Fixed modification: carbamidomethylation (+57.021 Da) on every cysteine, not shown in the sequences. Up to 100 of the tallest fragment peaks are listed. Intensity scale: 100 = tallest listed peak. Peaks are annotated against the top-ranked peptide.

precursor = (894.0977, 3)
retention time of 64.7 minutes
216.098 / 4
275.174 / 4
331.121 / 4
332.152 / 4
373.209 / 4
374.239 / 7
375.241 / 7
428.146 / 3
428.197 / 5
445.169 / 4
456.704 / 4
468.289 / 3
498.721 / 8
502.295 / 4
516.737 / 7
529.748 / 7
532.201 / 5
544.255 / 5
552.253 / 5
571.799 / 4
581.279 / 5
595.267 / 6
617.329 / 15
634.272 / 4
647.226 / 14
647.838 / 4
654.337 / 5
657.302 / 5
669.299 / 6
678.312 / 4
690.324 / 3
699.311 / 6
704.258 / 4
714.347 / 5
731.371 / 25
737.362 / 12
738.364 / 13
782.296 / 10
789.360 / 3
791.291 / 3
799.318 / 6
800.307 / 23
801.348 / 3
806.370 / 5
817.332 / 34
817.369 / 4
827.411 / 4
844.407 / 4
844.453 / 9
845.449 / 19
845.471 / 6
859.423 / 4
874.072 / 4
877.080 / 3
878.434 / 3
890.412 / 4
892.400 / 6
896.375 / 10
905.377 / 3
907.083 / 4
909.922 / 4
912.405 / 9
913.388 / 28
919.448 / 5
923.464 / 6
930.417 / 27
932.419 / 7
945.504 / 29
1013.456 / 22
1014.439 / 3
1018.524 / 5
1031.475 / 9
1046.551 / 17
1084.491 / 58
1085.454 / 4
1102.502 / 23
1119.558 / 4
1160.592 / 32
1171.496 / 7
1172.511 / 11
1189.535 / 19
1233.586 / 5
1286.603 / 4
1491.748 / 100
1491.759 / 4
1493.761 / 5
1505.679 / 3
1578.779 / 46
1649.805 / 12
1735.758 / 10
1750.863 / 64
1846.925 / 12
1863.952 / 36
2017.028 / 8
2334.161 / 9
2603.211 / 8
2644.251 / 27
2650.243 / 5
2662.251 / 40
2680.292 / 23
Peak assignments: b2+ at 216.098, y2+ at 275.174, b3+ at 331.121, internal-ITAS at 373.209, y3+ at 374.239, b4-NH3+ at 428.146, b4+ at 445.169, y4+ at 502.295, b5+ at 532.201, y10-H2O++ at 571.799, y5+ at 617.329, b6+ at 647.226, y11++ at 654.337, b7+ at 704.258, y6-NH3+ at 714.347, y6+ at 731.371, y13-H2O++ at 737.362, b8-H2O+ at 799.318, b8-NH3+ at 800.307, b8+ at 817.332, y7+ at 844.453, b9-H2O+ at 912.405, b9-NH3+ at 913.388, y17-H2O++ at 923.464, b9+ at 930.417, y8+ at 945.504, b10-H2O+ at 1013.456, b10-NH3+ at 1014.439, b10+ at 1031.475, y9+ at 1046.551, b11-H2O+ at 1084.491, b11+ at 1102.502, y10+ at 1160.592, b12-NH3+ at 1172.511, b12+ at 1189.535, b13+ at 1286.603, y13+ at 1491.748, y14+ at 1578.779, y15+ at 1649.805, y16+ at 1750.863, y17-NH3+ at 1846.925, y17+ at 1863.952, y19-NH3+ at 2017.028
Leading candidate: NTDNSDGIITASPSFNTTLNDQVQK (0.99)
Chemical formula: C111H178N32O45 | Monoisotopic mass: 2679.2624 Da | Precursor mass error: +3.3 ppm | Explained intensity: 66% | Cleavages seen: 22 of 24 | Protein's organism: Flavobacterium johnsoniae | Neutral mass: 2679.271 Da | Order not fixed by the main ion series: N1-T2, Q24-K25

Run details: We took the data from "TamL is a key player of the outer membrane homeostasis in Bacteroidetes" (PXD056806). Sample source (organism): Flavobacterium johnsoniae. Protein cleavage by trypsin. The spectra were recorded on timsTOF Pro.